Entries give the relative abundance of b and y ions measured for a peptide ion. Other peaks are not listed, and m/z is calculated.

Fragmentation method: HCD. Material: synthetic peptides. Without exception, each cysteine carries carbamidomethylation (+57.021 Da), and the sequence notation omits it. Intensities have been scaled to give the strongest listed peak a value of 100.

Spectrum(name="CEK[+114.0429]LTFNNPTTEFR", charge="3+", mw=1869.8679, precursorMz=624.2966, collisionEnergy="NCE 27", mz=[175.119, 290.081, 322.187, 375.693, 451.230, 504.234, 532.218, 552.278, 645.302, 653.325, 746.350, 750.378, 791.405, 864.421, 893.419, 978.464, 1007.461, 1121.504], I=[6, 7, 14, 48, 5, 5, 7, 17, 4, 27, 8, 100, 4, 12, 9, 7, 6, 3], assignment=["y1", "b2", "y2", "y6^2", "y3", "b7^2", "b3", "y4", "b4", "y5", "b5", "y6", "y12^2", "y7", "b6", "y8", "b7", "b8"])

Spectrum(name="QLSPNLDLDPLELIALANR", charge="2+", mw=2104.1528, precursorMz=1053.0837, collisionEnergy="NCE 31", mz=[175.119, 242.150, 289.162, 329.182, 360.199, 473.283, 544.320, 657.404, 770.488, 888.996, 899.531, 932.512, 1012.615, 1109.668, 1224.695, 1337.779, 1452.806, 1565.890, 1679.933, 1776.985], I=[5, 16, 6, 12, 16, 10, 24, 10, 15, 7, 8, 2, 2, 100, 28, 15, 19, 6, 2, 6], assignment=["y1", "b2", "y2", "b3", "y3", "y4", "y5", "y6", "y7", "y16^2", "y8", "y17^2", "y9", "y10", "y11", "y12", "y13", "y14", "y15", "y16"])

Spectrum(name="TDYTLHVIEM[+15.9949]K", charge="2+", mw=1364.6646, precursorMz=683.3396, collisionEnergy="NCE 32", mz=[147.113, 217.082, 294.148, 380.145, 386.705, 423.191, 443.247, 481.193, 493.771, 536.275, 536.769, 575.302, 594.277, 632.816, 635.343, 731.336, 772.402, 830.404, 885.486, 943.488, 986.534, 1072.531, 1149.597], I=[50, 89, 76, 49, 28, 35, 21, 39, 17, 56, 6, 68, 12, 21, 47, 72, 100, 71, 32, 36, 42, 50, 17], assignment=["y1", "b2", "y2", "b3", "y6^2", "y3", "y7^2", "b4", "y8^2", "y4", "b9^2", "y9^2", "b5", "y10^2", "y5", "b6", "y6", "b7", "y7", "b8", "y8", "b9", "y9"])

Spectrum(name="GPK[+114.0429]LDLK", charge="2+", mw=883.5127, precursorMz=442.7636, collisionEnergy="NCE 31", mz=[147.113, 155.081, 260.197, 375.224, 397.219, 414.253, 488.308, 510.303, 625.330, 738.414], I=[59, 2, 93, 3, 5, 6, 5, 10, 100, 14], assignment=["y1", "b2", "y2", "y3", "b3", "y6^2", "y4", "b4", "b5", "b6"])

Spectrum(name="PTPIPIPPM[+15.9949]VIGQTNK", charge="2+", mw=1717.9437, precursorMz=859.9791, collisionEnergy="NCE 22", mz=[199.108, 296.160, 362.203, 409.245, 506.297, 547.283, 550.792, 619.381, 655.860, 760.929, 811.453, 1003.524, 1100.577, 1310.714], I=[9, 5, 1, 95, 3, 5, 12, 39, 34, 100, 6, 2, 52, 71], assignment=["b2", "b3", "y3", "b4", "b5", "y5", "y10^2", "b6", "y12^2", "y14^2", "y15^2", "y9", "y10", "y12"])

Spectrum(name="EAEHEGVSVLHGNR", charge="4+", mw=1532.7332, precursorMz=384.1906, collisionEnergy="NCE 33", mz=[175.119, 242.125, 289.162, 298.667, 346.183, 348.201, 391.717, 402.211, 441.251, 467.188, 469.762, 483.242, 596.326, 695.395, 782.427, 938.517], I=[16, 97, 4, 43, 88, 9, 29, 7, 2, 2, 5, 100, 53, 4, 10, 1], assignment=["y1", "y4^2", "y2", "y5^2", "y3", "y6^2", "y7^2", "y11^3", "y8^2", "b4", "y9^2", "y4", "y5", "y6", "y7", "y9"])

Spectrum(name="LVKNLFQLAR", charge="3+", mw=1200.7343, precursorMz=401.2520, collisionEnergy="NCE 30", mz=[175.119, 213.160, 228.152, 246.156, 317.687, 358.229, 359.240, 455.298, 487.299, 495.298, 568.382, 634.367, 715.450, 747.451], I=[35, 24, 4, 43, 5, 8, 100, 19, 80, 8, 11, 49, 8, 28], assignment=["y1", "b2", "b4^2", "y2", "y5^2", "b6^2", "y3", "b4", "y4", "y8^2", "b5", "y5", "b6", "y6"])

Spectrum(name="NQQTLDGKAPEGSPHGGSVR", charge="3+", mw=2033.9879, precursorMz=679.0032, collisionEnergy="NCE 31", mz=[175.119, 243.109, 306.664, 355.191, 371.167, 398.707, 418.241, 427.217, 472.215, 475.262, 491.739, 540.265, 575.784, 612.321, 639.831, 668.342, 700.326, 709.374, 725.855, 780.874, 782.397, 796.406, 832.921, 853.427, 896.950, 956.480, 982.470, 1079.523, 1150.560, 1326.628, 1450.703], I=[10, 58, 14, 33, 25, 4, 7, 13, 13, 32, 5, 66, 44, 15, 5, 40, 3, 48, 37, 3, 29, 5, 51, 23, 26, 9, 11, 100, 34, 4, 2], assignment=["y1", "b2", "y6^2", "y7^2", "b3", "y8^2", "y4", "y9^2", "b4", "y5", "y10^2", "y11^2", "y12^2", "y6", "y13^2", "y14^2", "b6", "y7", "y15^2", "b15^2", "y16^2", "y8", "y17^2", "y9", "y18^2", "b9", "y10", "y11", "y12", "b13", "y15"])

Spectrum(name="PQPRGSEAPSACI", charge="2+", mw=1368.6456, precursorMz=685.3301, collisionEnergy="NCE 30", mz=[132.102, 226.119, 292.133, 363.170, 412.206, 460.733, 504.249, 539.767, 547.254, 619.783, 752.369, 823.406, 1007.490, 1078.528, 1144.542], I=[11, 47, 93, 11, 9, 14, 22, 34, 53, 24, 24, 100, 13, 87, 59], assignment=["y1", "b2", "y2", "y3", "b8^2", "b9^2", "b10^2", "b11^2", "y5", "b12^2", "b7", "b8", "b10", "b11", "y11"])

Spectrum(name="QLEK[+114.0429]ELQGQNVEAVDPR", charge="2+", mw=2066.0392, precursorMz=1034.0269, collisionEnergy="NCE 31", mz=[175.119, 242.150, 272.172, 371.193, 387.199, 486.267, 557.304, 613.330, 686.347, 742.373, 785.415, 848.934, 855.457, 899.458, 983.516, 1027.517, 1084.538, 1212.597, 1325.681, 1454.723], I=[3, 2, 100, 2, 3, 1, 6, 2, 5, 2, 2, 1, 2, 5, 2, 2, 15, 7, 6, 3], assignment=["y1", "b2", "y2", "b3", "y3", "y4", "y5", "b4", "y6", "b5", "y7", "y14^2", "b6", "y8", "b7", "y9", "y10", "y11", "y12", "y13"])